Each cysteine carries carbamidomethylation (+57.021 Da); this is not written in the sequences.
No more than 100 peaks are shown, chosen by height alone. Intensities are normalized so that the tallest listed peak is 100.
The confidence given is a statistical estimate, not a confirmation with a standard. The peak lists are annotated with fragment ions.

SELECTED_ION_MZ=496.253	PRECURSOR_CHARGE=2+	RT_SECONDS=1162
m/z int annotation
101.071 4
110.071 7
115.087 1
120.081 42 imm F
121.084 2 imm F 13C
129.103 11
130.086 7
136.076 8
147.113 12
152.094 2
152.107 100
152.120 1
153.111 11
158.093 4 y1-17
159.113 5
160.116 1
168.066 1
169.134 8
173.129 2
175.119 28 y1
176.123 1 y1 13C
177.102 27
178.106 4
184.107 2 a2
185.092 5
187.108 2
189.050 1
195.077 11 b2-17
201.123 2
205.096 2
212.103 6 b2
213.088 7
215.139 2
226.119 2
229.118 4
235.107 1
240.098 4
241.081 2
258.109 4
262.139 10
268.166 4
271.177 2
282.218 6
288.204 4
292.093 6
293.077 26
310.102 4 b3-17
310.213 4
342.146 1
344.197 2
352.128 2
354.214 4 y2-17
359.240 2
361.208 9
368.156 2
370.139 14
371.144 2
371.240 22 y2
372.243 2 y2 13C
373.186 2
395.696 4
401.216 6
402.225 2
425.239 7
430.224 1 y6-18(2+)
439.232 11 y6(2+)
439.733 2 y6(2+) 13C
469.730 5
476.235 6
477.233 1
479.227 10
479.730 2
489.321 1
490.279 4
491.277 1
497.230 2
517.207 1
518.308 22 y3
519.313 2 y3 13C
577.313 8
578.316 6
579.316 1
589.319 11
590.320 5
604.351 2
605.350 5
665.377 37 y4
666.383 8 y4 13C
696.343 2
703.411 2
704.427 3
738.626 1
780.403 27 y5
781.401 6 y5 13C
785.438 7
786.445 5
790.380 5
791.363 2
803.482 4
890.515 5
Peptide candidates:
  NPDFFK[+68.0262]R - 0.99
Mods: crotonylation on K6 | Formula: C47H66N12O12 | Theoretical neutral mass: 990.4923 Da | Share of listed intensity explained: 34% | From protein: Cyclopropane-fatty-acyl-phospholipid synthase (cfa, P0A9H7)

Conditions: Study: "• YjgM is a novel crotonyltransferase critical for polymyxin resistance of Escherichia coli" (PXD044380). Organism of origin: Escherichia coli. Experimental condition: material: whole-cell protein; genotype: wild type; extract: crotonyl-lysine peptide enrichment. Proteins were cut into peptides with trypsin. Note that the data were acquired on Q Exactive with HCD fragmentation.